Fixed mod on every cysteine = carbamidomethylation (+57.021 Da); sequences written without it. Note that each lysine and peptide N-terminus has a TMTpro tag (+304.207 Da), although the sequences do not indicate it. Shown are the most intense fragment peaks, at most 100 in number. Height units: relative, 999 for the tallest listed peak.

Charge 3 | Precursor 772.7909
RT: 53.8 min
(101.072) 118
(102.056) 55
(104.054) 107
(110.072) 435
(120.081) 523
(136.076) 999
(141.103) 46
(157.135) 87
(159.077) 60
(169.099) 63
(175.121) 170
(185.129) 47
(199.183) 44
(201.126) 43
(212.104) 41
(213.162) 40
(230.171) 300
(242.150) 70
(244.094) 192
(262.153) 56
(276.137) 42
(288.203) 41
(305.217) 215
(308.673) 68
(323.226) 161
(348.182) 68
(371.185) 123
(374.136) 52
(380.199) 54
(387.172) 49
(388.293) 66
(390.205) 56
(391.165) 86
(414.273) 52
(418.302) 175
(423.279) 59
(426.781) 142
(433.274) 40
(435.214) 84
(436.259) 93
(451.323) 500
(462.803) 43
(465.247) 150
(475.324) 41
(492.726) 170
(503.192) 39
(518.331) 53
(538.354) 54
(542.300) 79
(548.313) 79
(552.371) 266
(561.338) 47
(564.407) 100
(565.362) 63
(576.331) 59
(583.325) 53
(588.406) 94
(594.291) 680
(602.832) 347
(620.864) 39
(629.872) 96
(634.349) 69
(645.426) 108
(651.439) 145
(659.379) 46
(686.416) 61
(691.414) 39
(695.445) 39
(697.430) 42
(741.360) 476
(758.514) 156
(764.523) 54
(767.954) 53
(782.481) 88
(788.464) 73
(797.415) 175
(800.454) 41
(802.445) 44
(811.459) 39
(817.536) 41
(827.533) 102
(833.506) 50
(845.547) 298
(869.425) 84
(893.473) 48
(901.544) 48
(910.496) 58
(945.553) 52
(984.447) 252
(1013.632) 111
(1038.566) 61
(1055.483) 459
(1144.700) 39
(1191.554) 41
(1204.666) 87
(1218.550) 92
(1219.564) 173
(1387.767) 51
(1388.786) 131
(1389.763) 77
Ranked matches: {"IGIGLSPAMSYSALVTK": 0.99}
PTMs: only the fixed ones; Molecular formula: C93[13C]14H180N20[15N]4O29S; Bonds covered: 11 of 16; Protein: Metabotropic glutamate receptor 5 (Grm5, Q3UVX5); Location: 648-664; Species: Mus musculus; Observed mass: 2315.351 Da; Order not fixed by the main ion series: P7-A8, M9-A13
Assigned peaks:
136.076,Imm-Y
451.323,y(1)
845.547,b(6)
552.371,y(2)
305.217,tag ion
418.302,b(1)
758.514,b(5)
651.439,y(3)
1013.632,b(8)
645.426,b(4)
104.054,Imm-M
827.533,b(6)-H2O
588.406,b(3)
764.523,y(4)
387.172,internal SPAM
475.324,b(2)

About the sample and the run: Species: Mus musculus. The enzyme used for digestion was trypsin. MS instrument: Orbitrap Fusion Lumos.